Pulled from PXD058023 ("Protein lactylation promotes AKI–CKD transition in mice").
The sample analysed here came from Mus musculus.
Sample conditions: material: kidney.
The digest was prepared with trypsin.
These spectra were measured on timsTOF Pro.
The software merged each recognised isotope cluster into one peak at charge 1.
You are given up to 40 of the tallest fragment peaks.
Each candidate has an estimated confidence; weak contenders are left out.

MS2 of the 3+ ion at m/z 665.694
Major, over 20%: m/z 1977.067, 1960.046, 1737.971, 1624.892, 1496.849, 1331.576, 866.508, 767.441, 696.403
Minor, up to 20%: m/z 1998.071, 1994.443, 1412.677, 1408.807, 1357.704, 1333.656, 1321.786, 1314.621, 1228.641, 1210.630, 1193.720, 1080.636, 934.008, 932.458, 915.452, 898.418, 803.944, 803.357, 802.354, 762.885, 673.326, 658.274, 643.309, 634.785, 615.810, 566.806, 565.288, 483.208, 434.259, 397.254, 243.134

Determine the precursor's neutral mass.
1994.060 Da, from (m/z − 1.00728) × 3.

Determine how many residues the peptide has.
Number of residues: 17.

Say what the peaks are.
y3 = 397.254 | y6 = 696.403 | y7 = 767.441 | y8 = 866.508 | y9 = 1080.636 | y10 = 1193.720 | y11 = 1321.786 | y12 = 1408.807 | y14 = 1624.892 | y15 = 1737.971 | y16++ = 934.008 | b7 = 802.354 | b8 = 915.452 | b9++ = 565.288 | b10 = 1228.641 | y14-H2O++ = 803.944 | b4-NH3 = 483.208 | b8-NH3 = 898.418 | b10-H2O = 1210.630 | internal-EL = 243.134

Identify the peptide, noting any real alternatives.
QELESSQLK(hib)VAGLEHLK
Match confidence: 0.90

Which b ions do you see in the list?
b7, b8, b9 and b10.

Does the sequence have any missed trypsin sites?
Zero.